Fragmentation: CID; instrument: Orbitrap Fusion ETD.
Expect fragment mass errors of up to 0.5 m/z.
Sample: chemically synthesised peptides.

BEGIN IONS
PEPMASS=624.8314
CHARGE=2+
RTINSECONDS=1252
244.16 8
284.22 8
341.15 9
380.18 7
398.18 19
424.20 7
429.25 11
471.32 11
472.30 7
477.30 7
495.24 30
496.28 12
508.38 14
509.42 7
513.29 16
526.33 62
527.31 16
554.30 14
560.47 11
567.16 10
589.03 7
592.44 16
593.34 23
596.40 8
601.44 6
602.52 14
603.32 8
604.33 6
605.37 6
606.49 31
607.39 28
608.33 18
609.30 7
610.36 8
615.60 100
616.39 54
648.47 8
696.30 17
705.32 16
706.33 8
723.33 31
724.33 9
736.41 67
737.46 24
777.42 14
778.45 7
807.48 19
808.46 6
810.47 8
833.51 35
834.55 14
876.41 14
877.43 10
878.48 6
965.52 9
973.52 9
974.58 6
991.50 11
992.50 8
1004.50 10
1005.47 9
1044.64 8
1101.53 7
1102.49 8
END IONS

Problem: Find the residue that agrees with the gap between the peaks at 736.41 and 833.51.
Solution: The difference is 97.10, which corresponds to proline (P), residue mass 97.05.

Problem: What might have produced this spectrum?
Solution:
#1 GEGTAPLPPPGQK	near certain

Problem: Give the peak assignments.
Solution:
244.16,b3+
398.18,b5-H2O+
429.25,y4+
495.24,b6-H2O+
496.28,b6-H2O+ isotope
508.38,y5-H2O+
513.29,b6+
526.33,y5+
527.31,y5+ isotope
596.40,y12++
605.37,y6-H2O+
615.60,p-H2O++
705.32,b8-H2O+
706.33,b8-H2O+ isotope
723.33,b8+
724.33,b8+ isotope
736.41,y7+
737.46,y7+ isotope
833.51,y8+
834.55,y8+ isotope
1044.64,y11-H2O+
1102.49,b12+

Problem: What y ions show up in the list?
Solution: y4, y5, y7, y8 and y12.

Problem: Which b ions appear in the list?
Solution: b3, b6, b8 and b12.

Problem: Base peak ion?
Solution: m/z 615.60 = p-H2O++; the whole peptide after loss of water.

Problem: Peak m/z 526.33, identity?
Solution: Identity of m/z 526.33: y5+ - the last 5 residues (PPGQK), charge 1+.